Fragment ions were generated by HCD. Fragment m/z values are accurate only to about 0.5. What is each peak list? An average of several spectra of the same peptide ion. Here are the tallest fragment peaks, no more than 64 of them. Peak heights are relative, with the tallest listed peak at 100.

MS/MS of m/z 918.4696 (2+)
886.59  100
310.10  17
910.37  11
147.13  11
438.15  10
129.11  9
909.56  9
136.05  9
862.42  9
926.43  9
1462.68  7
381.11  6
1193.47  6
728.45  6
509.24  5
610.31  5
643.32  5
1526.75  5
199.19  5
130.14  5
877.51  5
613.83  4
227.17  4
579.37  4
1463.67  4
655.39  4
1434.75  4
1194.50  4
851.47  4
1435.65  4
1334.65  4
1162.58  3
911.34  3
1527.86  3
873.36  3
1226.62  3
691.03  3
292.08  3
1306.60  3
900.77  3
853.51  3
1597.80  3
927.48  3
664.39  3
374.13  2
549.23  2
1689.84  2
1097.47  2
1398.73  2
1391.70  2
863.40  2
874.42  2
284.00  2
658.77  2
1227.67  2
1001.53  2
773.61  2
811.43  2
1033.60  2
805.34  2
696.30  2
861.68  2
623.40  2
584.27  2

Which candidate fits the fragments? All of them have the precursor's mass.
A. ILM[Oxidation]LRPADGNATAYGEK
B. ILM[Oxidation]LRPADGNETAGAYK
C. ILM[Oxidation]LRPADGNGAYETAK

ILM[Oxidation]LRPADGNETAGAYK, choice B.

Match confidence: confident, 99%
Annotation: {"129.11": "y1-H2O+", "136.05": "imm Y", "147.13": "y1+", "199.19": "a2+", "227.17": "b2+", "292.08": "y2-H2O+", "310.10": "y2+", "374.13": "b3+", "381.11": "y3+", "438.15": "y4+", "509.24": "y5+", "610.31": "y6+", "643.32": "b5+", "811.43": "b7+", "862.42": "y16++", "909.56": "precursor-H2O++", "910.37": "y9+", "911.34": "y9+ isotope", "926.43": "b8+", "927.48": "b8+ isotope", "1097.47": "b10+", "1193.47": "y12+", "1194.50": "y12+ isotope", "1226.62": "b11+", "1227.67": "b11+ isotope", "1398.73": "b13+", "1462.68": "y14+", "1463.67": "y14+ isotope", "1526.75": "b15+", "1527.86": "b15+ isotope", "1689.84": "b16+"}